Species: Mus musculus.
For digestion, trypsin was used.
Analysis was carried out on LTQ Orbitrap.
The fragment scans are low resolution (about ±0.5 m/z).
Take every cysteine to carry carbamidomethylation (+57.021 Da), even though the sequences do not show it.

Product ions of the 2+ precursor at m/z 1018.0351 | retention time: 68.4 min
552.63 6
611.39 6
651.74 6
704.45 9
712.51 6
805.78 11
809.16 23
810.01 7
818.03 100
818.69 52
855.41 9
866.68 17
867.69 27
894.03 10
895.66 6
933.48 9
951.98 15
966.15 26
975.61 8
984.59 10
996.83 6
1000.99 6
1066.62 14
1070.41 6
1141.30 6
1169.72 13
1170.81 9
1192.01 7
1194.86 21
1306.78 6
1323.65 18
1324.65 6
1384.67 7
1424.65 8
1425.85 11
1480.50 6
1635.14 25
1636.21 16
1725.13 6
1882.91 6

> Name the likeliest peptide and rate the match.
1) GEDVPLTEQTVSQVLQSAK[Label:13C(6)] - 0.99

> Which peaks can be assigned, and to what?
552.63	y5
866.68	y8
1066.62	y10
1194.86	y11
1323.65	y12
1424.65	y13
1635.14	y15
818.03	y15 2+
867.69	y16 2+
611.39	b6
712.51	b7
1070.41	b10
1169.72	b11
1384.67	b13
1725.13	b16
1882.91	b18
1306.78	y12-NH3
809.16	y15-H2O 2+
1170.81	b11 M+1
1324.65	y12 M+1
1636.21	y15 M+1

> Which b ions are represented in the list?
b6, b7, b10, b11, b13, b16 and b18.

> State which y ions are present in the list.
y5, y8, y10, y11, y12, y13, y15 and y16.